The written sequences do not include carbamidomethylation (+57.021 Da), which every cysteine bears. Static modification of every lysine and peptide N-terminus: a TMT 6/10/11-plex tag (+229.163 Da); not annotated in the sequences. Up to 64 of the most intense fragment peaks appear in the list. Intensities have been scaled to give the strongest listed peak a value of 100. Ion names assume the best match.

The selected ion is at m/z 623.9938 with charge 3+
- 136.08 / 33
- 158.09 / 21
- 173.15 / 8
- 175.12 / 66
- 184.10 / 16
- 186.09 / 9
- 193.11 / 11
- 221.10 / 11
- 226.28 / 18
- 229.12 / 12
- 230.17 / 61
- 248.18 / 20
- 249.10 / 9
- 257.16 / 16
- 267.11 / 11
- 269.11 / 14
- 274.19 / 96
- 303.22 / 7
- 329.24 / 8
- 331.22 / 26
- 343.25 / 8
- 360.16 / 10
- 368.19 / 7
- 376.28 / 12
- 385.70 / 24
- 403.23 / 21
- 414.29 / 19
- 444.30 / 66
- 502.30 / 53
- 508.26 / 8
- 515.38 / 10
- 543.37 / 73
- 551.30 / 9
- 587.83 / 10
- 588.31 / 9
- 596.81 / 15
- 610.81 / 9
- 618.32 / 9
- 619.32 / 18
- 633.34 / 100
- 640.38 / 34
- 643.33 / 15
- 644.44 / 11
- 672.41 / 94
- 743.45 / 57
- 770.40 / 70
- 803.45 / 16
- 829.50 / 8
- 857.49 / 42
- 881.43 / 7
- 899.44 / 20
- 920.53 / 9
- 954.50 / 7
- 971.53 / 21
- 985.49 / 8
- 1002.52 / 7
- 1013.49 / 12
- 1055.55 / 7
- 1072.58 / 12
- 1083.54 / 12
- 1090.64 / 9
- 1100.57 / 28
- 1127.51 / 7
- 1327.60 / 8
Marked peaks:
175.12	y1
274.19	y2
403.23	y3
502.30	y4
633.34	y5
770.40	y6
385.70	y6^2
899.44	y7
1013.49	y8
1127.51	y9
1327.60	y11
331.22	b1
444.30	b2
543.37	b3
672.41	b4
743.45	b5
857.49	b6
971.53	b7
1100.57	b8
619.32	b9^2
158.09	y1-NH3
257.16	y2-NH3
881.43	y7-H2O
954.50	b7-NH3
1083.54	b8-NH3
610.81	b9-NH3^2
303.22	a1
515.38	a3
829.50	a6
1072.58	a8
618.32	p-NH3^3
186.09	int(AN)
229.12	int(VE)
249.10	int(EH-H2O)
267.11	int(EH)
269.11	int(HM)
360.16	int(MVE)
230.17	whole tag
Proposed sequence: TLVEANNEHMVEVR (confidence 99%)
Precursor mass error: -1.2 ppm
Explained intensity: 77%
Bonds covered: 13 of 13
Measured neutral mass: 1868.960 Da
Order not fixed by the main ion series: none

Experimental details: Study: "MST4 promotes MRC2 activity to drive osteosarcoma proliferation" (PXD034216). The sample was obtained from Homo sapiens. Recorded for this sample: strain: SaOS-2; material: osteosarcoma cells; tmt mix: MST4 overexpression and empty vector control, three replicates each. The protease here was trypsin. Fragmentation by HCD; spectra measured on Orbitrap Fusion.